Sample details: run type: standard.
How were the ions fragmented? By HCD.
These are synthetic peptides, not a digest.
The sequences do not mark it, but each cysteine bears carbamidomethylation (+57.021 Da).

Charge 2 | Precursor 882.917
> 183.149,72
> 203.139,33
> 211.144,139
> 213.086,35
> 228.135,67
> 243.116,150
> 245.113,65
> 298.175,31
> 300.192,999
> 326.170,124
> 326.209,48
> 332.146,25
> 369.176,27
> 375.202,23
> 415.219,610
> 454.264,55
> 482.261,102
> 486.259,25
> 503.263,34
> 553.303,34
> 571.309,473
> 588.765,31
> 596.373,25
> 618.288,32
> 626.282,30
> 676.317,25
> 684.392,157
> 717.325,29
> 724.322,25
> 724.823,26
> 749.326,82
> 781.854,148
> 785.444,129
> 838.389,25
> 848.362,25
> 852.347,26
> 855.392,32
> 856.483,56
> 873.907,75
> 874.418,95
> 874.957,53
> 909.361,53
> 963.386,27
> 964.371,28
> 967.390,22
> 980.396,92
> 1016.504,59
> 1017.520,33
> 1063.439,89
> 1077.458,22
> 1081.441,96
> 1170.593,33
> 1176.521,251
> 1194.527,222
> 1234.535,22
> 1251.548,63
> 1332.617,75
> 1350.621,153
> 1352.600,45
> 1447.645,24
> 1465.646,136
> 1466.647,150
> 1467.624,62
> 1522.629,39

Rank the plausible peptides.
VQFQDMCATIGVDPLA
Estimated confidence: confident

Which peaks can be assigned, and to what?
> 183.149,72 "internal PL-CO"
> 203.139,33 "y2"
> 211.144,139 "internal PL"
> 213.086,35 "internal DP"
> 228.135,67 "b2"
> 243.116,150 "?"
> 245.113,65 "?"
> 298.175,31 "?"
> 300.192,999 "y3"
> 326.170,124 "internal DPL"
> 326.209,48 "?"
> 332.146,25 "?"
> 369.176,27 "internal GVDP"
> 375.202,23 "b3"
> 415.219,610 "y4"
> 454.264,55 "?"
> 482.261,102 "?"
> 486.259,25 "?"
> 503.263,34 "b4"
> 553.303,34 "y6-H2O"
> 571.309,473 "y6"
> 588.765,31 "?"
> 596.373,25 "?"
> 618.288,32 "b5"
> 626.282,30 "?"
> 676.317,25 "?"
> 684.392,157 "y7"
> 717.325,29 "?"
> 724.322,25 "?"
> 724.823,26 "?"
> 749.326,82 "b6"
> 781.854,148 "?"
> 785.444,129 "y8"
> 838.389,25 "?"
> 848.362,25 "?"
> 852.347,26 "?"
> 855.392,32 "?"
> 856.483,56 "y9"
> 873.907,75 "p-H2O++"
> 874.418,95 "?"
> 874.957,53 "?"
> 909.361,53 "b7"
> 963.386,27 "?"
> 964.371,28 "?"
> 967.390,22 "?"
> 980.396,92 "b8"
> 1016.504,59 "y10"
> 1017.520,33 "?"
> 1063.439,89 "b9-H2O"
> 1077.458,22 "?"
> 1081.441,96 "b9"
> 1170.593,33 "?"
> 1176.521,251 "b10-H2O"
> 1194.527,222 "b10"
> 1234.535,22 "?"
> 1251.548,63 "b11"
> 1332.617,75 "b12-H2O"
> 1350.621,153 "b12"
> 1352.600,45 "?"
> 1447.645,24 "b13-H2O"
> 1465.646,136 "b13"
> 1466.647,150 "b13 isotope"
> 1467.624,62 "?"
> 1522.629,39 "?"

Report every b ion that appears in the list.
b2, b3, b4, b5, b6, b7, b8, b9, b10, b11, b12 and b13.

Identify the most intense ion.
m/z 300.192 is due to y3, that is, the last 3 residues (PLA), charge 1+.

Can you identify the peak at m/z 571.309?
m/z 571.309: y6, the last 6 residues (GVDPLA), charge 1+.

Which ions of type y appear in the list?
y2, y3, y4, y6, y7, y8, y9 and y10.